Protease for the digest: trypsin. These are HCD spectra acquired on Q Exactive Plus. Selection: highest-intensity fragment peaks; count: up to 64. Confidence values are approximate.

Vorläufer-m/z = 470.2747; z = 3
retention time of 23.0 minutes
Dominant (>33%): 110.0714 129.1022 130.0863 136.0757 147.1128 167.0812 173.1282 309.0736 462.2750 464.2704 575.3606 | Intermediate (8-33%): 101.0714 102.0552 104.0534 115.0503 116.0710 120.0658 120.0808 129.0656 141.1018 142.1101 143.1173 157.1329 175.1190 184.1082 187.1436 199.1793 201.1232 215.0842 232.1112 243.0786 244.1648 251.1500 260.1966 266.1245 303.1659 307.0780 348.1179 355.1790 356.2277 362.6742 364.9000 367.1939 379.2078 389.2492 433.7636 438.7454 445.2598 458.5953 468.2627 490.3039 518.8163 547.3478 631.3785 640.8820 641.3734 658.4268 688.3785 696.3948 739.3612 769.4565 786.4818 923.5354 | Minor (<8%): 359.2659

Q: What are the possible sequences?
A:
  QMLIHQGK[GG]VLK	0.99

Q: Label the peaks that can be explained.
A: 101.0714 -> a1, 104.0534 -> imm(M), 110.0714 -> imm(H), 129.1022 -> y1-H2O, 130.0863 -> y1-NH3, 147.1128 -> y1, 232.1112 -> a2, 243.0786 -> b2-NH3, 251.1500 -> IH internal, 260.1966 -> y2, 266.1245 -> HQ internal, 303.1659 -> b5-H2O^2, 355.1790 -> b3-H2O, 359.2659 -> y3, 367.1939 -> b6-H2O^2, 379.2078 -> IHQ internal, 462.2750 -> y7^2, 464.2704 -> parent-H2O^3, 468.2627 -> b4-H2O, 518.8163 -> y8^2, 575.3606 -> y9^2, 640.8820 -> y10^2, 658.4268 -> y5, 769.4565 -> y6-NH3, 786.4818 -> y6, 923.5354 -> y7